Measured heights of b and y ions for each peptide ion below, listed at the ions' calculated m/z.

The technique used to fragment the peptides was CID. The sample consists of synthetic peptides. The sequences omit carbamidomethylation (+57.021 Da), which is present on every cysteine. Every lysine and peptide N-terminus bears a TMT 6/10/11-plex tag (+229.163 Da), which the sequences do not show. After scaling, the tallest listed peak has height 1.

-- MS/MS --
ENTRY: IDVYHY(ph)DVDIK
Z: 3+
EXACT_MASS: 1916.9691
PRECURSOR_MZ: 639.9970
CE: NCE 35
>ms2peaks
343.254/0.02 b1
376.276/0.35 y1
429.240/0.22 b5++
458.281/0.21 b2
489.360/0.39 y2
531.260/0.01 y6++
550.754/0.20 b6++
557.350/0.07 b3
599.789/0.14 y7++
604.387/0.39 y3
608.268/1.00 b7++
657.802/0.19 b8++
681.321/0.02 y8++
703.455/0.14 y4
715.316/0.79 b9++
720.413/0.27 b4
730.855/0.16 y9++
771.858/0.05 b10++
788.368/0.02 y10++
818.482/0.17 y5
857.472/0.05 b5
1061.512/0.09 y6

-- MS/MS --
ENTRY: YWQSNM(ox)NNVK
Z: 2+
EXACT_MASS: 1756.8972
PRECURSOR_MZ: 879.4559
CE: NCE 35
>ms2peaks
376.276/1.00 y1
393.234/0.33 b1
579.313/0.33 b2
707.371/0.33 b3
1051.540/0.33 y7
1382.636/0.67 b9

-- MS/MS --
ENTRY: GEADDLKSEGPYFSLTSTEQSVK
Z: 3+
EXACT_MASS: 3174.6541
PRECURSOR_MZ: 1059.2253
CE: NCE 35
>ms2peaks
345.721/0.29 y4++
376.276/0.36 y1
416.234/0.14 b2
460.766/0.04 y6++
475.344/0.11 y2
487.271/0.07 b3
504.282/0.04 y7++
562.376/0.21 y3
594.337/0.18 b7++
602.298/0.54 b4
637.853/0.11 b8++
690.435/0.25 y4
702.375/0.57 b9++
717.325/0.79 b5
728.398/0.04 y11++
730.885/0.14 b10++
779.412/0.04 b11++
819.477/0.25 y5
830.409/0.11 b6
858.456/0.04 y13++
860.943/0.43 b12++
886.967/0.07 y14++
920.525/0.57 y6
934.478/0.57 b13++
951.488/0.07 y15++
977.994/0.68 b14++
995.004/0.21 y16++
1007.557/0.64 y7
1034.536/0.61 b15++
1085.059/0.21 b16++
1108.605/0.57 y8
1128.575/0.07 b17++
1173.633/0.14 y17++
1179.099/0.14 b18++
1187.667/0.14 b7
1221.689/0.29 y9
1230.175/1.00 y18++
1243.621/0.39 b19++
1274.699/0.11 b8
1287.689/0.50 y19++
1307.650/0.43 b20++
1308.721/0.50 y10
1345.202/0.04 y20++
1351.166/0.25 b21++
1380.721/0.11 y21++
1400.700/0.21 b22++
1403.742/0.11 b9
1455.789/0.21 y11
1460.763/0.11 b10
1618.853/0.07 y12
1715.905/0.11 y13
1772.927/0.32 y14
1867.948/0.04 b13
1901.969/0.04 y15
1989.001/0.11 y16